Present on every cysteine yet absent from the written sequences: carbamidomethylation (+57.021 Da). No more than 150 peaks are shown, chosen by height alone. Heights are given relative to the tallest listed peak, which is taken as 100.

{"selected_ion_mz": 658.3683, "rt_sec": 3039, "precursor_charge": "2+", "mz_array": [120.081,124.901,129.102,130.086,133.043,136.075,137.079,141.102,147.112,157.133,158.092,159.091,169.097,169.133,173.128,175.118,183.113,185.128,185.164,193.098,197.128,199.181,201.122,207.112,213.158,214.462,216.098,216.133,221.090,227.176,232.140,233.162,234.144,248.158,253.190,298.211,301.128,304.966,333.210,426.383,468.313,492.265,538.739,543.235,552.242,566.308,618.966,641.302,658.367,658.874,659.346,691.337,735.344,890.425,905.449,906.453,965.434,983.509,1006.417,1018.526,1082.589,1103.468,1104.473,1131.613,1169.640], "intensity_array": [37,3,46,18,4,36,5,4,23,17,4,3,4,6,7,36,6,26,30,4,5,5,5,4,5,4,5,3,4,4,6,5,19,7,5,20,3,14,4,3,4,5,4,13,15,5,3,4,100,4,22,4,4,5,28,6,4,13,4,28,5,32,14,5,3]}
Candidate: LAILGIHNEVSK with a sodium ion in place of a proton (+21.982 Da) (unlocalised), probability 0.90
Organism: Mus musculus
Observed mass: 1314.722 Da
Assignments: 129.102 y1-H2O, 130.086 y1-NH3, 147.112 y1, 157.133 a2, 185.128 b2, 216.133 y2-H2O, 234.144 y2, 298.211 b3, 333.210 y3, 468.313 b5, 492.265 b9^2, 566.308 y10^2, 658.367 precursor^2, 658.874 precursor^2 M+1, 735.344 y6, 905.449 y8, 906.453 y8 M+1, 983.509 b9, 1018.526 y9, 1082.589 b10, 1131.613 y10, 1169.640 b11

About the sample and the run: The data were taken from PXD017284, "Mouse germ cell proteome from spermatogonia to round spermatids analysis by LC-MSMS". The biological source of the sample is Mus musculus. Recorded for this sample: material: male germ cells; fraction: fraction 4. Digestion was done with trypsin. Spectra were acquired by HCD fragmentation; the instrument was Q Exactive HF.